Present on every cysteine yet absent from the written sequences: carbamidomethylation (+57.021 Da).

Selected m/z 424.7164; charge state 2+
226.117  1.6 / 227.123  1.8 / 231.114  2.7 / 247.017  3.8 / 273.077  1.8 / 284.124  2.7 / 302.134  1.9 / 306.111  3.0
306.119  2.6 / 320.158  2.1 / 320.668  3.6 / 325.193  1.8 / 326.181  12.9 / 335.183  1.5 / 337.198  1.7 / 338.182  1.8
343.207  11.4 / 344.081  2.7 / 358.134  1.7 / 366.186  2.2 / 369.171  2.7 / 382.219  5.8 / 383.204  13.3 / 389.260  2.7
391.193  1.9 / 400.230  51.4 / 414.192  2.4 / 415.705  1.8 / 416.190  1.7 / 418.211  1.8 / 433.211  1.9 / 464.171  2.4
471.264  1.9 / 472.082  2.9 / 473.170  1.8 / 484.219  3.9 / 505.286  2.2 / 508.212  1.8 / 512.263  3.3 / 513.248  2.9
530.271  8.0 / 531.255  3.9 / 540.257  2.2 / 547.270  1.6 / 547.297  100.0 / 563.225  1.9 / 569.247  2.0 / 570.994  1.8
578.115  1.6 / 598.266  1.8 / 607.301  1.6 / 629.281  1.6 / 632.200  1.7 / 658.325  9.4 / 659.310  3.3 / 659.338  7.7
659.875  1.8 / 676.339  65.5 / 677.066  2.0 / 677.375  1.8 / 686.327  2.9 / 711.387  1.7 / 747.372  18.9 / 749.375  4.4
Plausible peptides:
1. TAEFGPAR: very high
Mods: none; Elemental formula: C37H57N11O12; Error: -0.7 ppm; Explained intensity: 72%; Backbone bonds with an ion: 5 of 7; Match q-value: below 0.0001; Organism: Caulobacter vibrioides; Precursor neutral mass: 847.418 Da; Order not fixed by the main ion series: P6-R8
Ion assignments: 547.297 [y_5]; 676.339 [y_6]; 400.230 [y_4]; 747.372 [y_7]; 383.204 [y_4-NH3]; 326.181 [y_3-NH3]; 343.207 [y_3]; 658.325 [y_6-H2O]; 530.271 [y_5-NH3]; 382.219 [y_4-H2O]; 659.310 [y_6-NH3]; 284.124 [b_3-H2O]; 302.134 [b_3]; 226.117 [internal GPA]

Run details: The material is from Caulobacter vibrioides NA1000. Recorded for this sample: strain: NA1000; material: whole cells. The protease used was trypsin. What were the spectra measured on? timsTOF Pro.